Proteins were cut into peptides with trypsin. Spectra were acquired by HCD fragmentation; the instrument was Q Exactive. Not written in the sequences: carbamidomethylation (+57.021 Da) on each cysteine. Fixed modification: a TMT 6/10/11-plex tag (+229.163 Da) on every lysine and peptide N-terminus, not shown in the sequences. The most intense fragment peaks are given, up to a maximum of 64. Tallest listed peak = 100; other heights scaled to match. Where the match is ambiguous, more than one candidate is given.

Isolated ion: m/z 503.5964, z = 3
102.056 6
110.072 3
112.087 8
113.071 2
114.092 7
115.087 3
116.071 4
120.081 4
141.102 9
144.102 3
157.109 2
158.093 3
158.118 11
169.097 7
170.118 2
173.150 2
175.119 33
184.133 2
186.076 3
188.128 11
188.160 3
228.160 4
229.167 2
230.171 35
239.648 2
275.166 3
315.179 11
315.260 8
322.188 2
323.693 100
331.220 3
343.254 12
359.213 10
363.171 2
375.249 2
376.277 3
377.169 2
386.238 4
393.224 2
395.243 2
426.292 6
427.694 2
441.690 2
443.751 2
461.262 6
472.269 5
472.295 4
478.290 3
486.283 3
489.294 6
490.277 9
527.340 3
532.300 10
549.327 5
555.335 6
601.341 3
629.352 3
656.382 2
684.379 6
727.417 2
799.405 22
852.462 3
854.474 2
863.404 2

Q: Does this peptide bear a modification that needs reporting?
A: Affirmative: oxidation on M2.

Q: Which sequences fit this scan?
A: LM[+15.9949]EEDPAFRR
Est. probability: 98%
Other possibilities: none found

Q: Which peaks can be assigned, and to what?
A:
| m/z | ion |
|---|---|
| 175.119 | y_1 |
| 331.220 | y_2 |
| 478.290 | y_3 |
| 239.648 | y_3++ |
| 549.327 | y_4 |
| 275.166 | y_4++ |
| 323.693 | y_5++ |
| 343.254 | b_1 |
| 863.404 | b_5 |
| 157.109 | y_1-H2O |
| 158.093 | y_1-NH3 |
| 461.262 | y_3-NH3 |
| 532.300 | y_4-NH3 |
| 629.352 | y_5-NH3 |
| 315.179 | y_5-NH3++ |
| 426.292 | b_2-CH4SO |
| 555.335 | b_3-CH4SO |
| 684.379 | b_4-CH4SO |
| 799.405 | b_5-CH4SO |
| 315.260 | a_1 |
| 141.102 | int(PA-CO) |
| 169.097 | int(PA) |
| 472.269 | int(PAFR) |
| 102.056 | imm(E) |
| 112.087 | imm(R-NH3) |
| 120.081 | imm(F) |
| 230.171 | cleaved tag |

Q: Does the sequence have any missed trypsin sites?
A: Yes; the enzyme missed 1, after R9.

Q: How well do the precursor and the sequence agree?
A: The error is +1.2 ppm, given a calculated m/z of 503.5958.

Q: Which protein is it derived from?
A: Kinesin-like protein KIF1C (Kif1c, O35071), residues 926 to 935.